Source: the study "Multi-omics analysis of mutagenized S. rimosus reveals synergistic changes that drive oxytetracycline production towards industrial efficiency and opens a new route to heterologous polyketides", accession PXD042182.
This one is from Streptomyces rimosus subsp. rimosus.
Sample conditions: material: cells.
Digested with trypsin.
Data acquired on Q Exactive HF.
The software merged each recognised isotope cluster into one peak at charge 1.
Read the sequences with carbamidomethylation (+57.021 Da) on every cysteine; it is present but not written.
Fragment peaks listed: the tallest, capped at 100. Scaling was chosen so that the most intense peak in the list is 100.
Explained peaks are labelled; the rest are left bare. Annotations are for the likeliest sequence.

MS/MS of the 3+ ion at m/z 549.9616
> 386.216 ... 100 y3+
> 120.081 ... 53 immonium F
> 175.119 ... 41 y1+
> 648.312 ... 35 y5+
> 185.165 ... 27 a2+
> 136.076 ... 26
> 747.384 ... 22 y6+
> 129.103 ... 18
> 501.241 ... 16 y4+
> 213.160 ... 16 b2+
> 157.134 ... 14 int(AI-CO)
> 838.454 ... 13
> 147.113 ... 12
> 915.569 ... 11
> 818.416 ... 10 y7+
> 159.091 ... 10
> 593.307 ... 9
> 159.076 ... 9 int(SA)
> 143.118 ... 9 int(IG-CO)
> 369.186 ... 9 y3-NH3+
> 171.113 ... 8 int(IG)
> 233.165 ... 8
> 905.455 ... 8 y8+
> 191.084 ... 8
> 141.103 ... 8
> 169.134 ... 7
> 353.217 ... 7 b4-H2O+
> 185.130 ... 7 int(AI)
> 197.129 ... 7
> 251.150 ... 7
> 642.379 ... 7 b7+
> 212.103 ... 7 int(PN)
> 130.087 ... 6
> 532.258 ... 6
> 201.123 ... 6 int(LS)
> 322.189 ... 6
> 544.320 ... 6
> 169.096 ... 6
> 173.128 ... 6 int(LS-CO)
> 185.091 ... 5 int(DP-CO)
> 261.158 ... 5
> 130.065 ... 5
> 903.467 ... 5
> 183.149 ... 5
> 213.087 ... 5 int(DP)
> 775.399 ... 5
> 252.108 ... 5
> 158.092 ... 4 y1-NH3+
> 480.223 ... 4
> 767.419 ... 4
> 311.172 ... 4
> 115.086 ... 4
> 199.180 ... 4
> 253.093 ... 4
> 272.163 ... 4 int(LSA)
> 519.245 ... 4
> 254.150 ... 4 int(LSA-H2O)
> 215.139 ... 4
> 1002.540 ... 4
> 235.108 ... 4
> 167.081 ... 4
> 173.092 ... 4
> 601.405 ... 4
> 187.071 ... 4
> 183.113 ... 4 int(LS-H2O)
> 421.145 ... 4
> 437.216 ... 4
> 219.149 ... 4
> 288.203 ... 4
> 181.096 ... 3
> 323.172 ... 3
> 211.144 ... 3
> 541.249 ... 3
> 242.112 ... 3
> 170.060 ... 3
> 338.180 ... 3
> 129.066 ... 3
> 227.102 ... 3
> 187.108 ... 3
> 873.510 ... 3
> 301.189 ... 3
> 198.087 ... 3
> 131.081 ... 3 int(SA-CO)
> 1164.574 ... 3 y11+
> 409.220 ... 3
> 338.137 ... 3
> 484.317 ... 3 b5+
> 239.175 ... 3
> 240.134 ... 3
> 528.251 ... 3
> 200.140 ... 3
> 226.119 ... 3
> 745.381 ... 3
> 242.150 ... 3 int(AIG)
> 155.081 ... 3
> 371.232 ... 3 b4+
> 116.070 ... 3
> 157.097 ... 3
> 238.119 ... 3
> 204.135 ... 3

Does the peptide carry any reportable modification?
Nope.

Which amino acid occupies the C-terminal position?
R = arginine.

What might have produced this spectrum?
{"VLSAIGTTSAVFDPNR": "very strong"}

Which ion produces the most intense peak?
m/z 386.216 is due to y3+, that is, the last 3 residues (PNR), charge 1+.